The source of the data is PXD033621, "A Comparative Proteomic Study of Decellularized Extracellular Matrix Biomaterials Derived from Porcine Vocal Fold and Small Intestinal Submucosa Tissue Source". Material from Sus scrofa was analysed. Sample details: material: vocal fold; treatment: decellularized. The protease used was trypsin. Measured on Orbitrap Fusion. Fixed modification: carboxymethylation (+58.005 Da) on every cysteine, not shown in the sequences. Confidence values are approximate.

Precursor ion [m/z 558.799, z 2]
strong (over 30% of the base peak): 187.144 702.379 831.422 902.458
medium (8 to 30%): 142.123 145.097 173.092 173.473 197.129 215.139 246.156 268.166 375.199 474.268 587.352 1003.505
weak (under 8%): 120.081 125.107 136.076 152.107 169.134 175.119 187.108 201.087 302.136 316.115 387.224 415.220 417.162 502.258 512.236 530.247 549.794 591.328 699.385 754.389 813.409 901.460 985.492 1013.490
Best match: LTAEDLVEAR
Estimated probability: 0.99
PTMs: none | Chemical formula: C47H81N13O18 | Monoisotopic mass: 1115.5823 Da | Intensity explained: 85% | Cleavages seen: 9 of 9 | Precursor neutral mass: 1115.583 Da | Residues the ladder does not order: none
Assignments:
| m/z | ion |
|---|---|
| 145.097 | internal-TA-CO |
| 173.092 | internal-TA |
| 175.119 | y1 |
| 187.144 | a2 |
| 197.129 | b2-H2O |
| 201.087 | internal-AE |
| 215.139 | b2 |
| 246.156 | y2 |
| 268.166 | b3-H2O |
| 302.136 | internal-TAE |
| 316.115 | internal-AED |
| 375.199 | y3 |
| 387.224 | a4 |
| 415.220 | b4 |
| 417.162 | internal-TAED |
| 474.268 | y4 |
| 502.258 | y9(2+) |
| 512.236 | b5-H2O |
| 530.247 | b5 |
| 549.794 | parent-H2O(2+) |
| 587.352 | y5 |
| 702.379 | y6 |
| 813.409 | y7-H2O |
| 831.422 | y7 |
| 902.458 | y8 |
| 985.492 | y9-H2O |
| 1003.505 | y9 |